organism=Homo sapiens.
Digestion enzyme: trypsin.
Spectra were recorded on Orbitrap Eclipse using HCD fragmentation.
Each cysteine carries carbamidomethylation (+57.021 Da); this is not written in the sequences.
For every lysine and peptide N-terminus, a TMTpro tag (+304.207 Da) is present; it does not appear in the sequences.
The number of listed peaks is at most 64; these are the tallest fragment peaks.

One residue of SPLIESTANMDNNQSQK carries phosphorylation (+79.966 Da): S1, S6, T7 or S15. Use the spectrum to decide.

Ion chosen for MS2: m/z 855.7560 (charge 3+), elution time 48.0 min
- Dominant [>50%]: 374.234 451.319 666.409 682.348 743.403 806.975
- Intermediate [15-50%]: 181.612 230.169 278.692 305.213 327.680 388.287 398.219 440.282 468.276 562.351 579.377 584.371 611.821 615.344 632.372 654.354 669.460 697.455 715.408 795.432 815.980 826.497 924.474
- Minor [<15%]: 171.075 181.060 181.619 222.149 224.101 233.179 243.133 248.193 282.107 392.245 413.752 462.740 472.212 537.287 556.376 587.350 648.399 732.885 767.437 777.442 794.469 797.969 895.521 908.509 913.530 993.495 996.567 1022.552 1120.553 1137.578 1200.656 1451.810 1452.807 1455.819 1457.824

S[+79.9663]PLIESTANMDNNQSQK, with S1 as the site. b(3) at 682.348, b(4) at 795.432 and b(5) at 924.474: consistent with S1, not with S6. A fit to b(3) at 682.348, b(4) at 795.432 and b(5) at 924.474 is obtained with S1 and not with T7. The fragment evidence, y(3) at 666.409, b(3) at 682.348 and b(4) at 795.432, agrees with S1 but not with S15.

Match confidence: very high
Labelled peaks: 243.13 IE internal, 305.21 whole tag, 451.32 y(1), 472.21 b(1), 562.35 y(2)-17, 579.38 y(2), 584.37 b(3)-98, 648.40 y(3)-18, 654.35 a(3), 666.41 y(3), 682.35 b(3), 697.46 b(4)-98, 767.44 a(4), 777.44 y(4)-17, 794.47 y(4), 795.43 b(4), 826.50 b(5)-98, 908.51 y(5), 913.53 b(6)-98, 924.47 b(5), 993.50 b(6)-18, 1022.55 y(6), 1120.55 y(7)-17, 1137.58 y(7)